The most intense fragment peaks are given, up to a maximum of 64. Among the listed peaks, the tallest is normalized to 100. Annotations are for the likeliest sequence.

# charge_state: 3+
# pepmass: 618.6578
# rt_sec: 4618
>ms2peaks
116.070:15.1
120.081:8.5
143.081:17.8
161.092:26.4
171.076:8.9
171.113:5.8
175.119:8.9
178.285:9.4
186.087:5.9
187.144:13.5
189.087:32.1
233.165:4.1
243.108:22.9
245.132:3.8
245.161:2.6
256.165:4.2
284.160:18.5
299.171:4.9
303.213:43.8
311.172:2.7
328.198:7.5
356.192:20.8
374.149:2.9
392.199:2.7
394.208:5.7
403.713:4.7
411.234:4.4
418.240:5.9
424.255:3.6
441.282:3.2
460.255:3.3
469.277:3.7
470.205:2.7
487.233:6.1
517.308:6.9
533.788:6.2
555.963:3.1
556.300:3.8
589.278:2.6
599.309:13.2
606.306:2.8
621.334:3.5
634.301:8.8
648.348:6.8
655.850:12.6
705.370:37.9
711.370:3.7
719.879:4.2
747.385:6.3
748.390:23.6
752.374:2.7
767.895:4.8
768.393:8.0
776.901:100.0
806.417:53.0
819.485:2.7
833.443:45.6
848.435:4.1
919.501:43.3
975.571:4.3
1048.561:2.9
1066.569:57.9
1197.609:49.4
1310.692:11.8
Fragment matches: {"F immonium": 120.081, "a2": 161.092, "b2-H2O": 171.076, "int. IG": 171.113, "y1": 175.119, "int. GQ": 186.087, "b2": 189.087, "int. GGQ": 243.108, "int. IM": 245.132, "b3-H2O": 284.160, "int. GQI": 299.171, "y2": 303.213, "int. IGGQ": 356.192, "int. IMF": 392.199, "y7(2+)": 403.713, "y3": 418.240, "y8(2+)": 460.255, "y4": 517.308, "y9(2+)": 533.788, "y15(3+)": 555.963, "y15(3+) 13C": 556.300, "y10(2+)": 599.309, "y5": 648.348, "y11(2+)": 655.850, "y6": 705.370, "y12-NH3(2+)": 711.370, "y12(2+)": 719.879, "y13(2+)": 748.390, "y14-H2O(2+)": 767.895, "y14-NH3(2+)": 768.393, "y14(2+)": 776.901, "y7": 806.417, "y15(2+)": 833.443, "y8": 919.501, "y9": 1066.569, "y10": 1197.609, "y11": 1310.692}
Sequences that fit: {"STIGGQIMFLTGMVDKR": 0.99}
Mods: none | Molecular formula: C80H136N22O24S2 | Mass error: -1.3 ppm | Share of listed intensity explained: 83% | Bond coverage: 15 of 16 | Organism: Homo sapiens | Residues whose order the peaks leave open: S1-T2

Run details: Species sampled: Homo sapiens. Sample conditions: strain: U2OS; material: cells; genotype: overexpression of TMEM55B-GFP; extract: GFP immunoprecipitation, gel bands. Proteins were digested with trypsin. Spectra were acquired by HCD fragmentation; the instrument was Orbitrap Fusion Lumos.